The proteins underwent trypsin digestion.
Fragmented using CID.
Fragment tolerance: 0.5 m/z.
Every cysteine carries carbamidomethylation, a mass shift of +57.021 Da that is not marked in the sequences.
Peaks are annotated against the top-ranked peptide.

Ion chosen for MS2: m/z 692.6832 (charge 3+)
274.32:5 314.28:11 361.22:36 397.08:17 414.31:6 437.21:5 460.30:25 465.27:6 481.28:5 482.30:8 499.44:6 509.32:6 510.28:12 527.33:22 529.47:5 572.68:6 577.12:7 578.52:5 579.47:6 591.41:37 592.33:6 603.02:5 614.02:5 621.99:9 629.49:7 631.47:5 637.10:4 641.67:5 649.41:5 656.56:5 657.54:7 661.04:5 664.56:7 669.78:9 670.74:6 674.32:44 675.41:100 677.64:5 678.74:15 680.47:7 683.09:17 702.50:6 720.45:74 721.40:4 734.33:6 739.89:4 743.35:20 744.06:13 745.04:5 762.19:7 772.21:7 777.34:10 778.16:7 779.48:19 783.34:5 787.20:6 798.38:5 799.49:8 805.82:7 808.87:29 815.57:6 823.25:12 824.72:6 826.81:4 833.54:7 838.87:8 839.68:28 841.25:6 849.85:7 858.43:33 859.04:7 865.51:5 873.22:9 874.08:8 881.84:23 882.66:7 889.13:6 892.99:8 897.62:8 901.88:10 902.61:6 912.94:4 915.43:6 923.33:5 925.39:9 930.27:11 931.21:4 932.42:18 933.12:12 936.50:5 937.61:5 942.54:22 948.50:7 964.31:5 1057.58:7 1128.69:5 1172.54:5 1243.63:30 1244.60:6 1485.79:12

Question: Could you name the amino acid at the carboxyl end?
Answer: R = arginine.

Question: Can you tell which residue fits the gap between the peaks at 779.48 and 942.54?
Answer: Delta = 163.06; match: tyrosine (Y) (residue mass 163.06).

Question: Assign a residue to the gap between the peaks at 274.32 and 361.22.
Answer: The residue mass of serine (S) is 87.03, which matches the gap of 86.90.

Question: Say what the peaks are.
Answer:
* 274.32 = y2 +VR
* 361.22 = y3 +S
* 460.30 = y4 +V
* 591.41 = y5 +M
* 720.45 = y6 +E
* 948.50 = y8 +DI
* 510.28 = y9(2+) +A
* 649.41 = y11(2+) +YD
* 881.84 = y16(2+)
* 932.42 = y17(2+) +T
* 314.28 = b3 +IVT
* 680.47 = b7
* 779.48 = b8 +V
* 942.54 = b9 +Y
* 1057.58 = b10 +D
* 1128.69 = b11 +A
* 1243.63 = b12 +D
* 678.74 = b13(2+) +I
* 1485.79 = b14 +E
* 743.35 = b14(2+)
* 808.87 = b15(2+) +M
* 858.43 = b16(2+) +V
* 901.88 = b17(2+) +S
* 815.57 = y7-H2O
* 669.78 = b13-H2O(2+)
* 892.99 = b17-H2O(2+)
* 592.33 = y5+i
* 721.40 = y6+i
* 1244.60 = b12+i

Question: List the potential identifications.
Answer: IVTPDGPVYDADIEMVSVR, probability 99%

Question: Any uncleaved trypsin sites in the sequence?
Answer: No missed cleavages.

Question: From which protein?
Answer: ATP synthase epsilon chain (atpC, P37812), residues 8 to 26.

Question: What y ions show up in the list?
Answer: y2, y3, y4, y5, y6, y8, y9, y11, y16 and y17.

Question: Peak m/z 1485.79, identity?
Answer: For m/z 1485.79, the assignment is b14: the first 14 residues (IVTPDGPVYDADIE), charge 1+.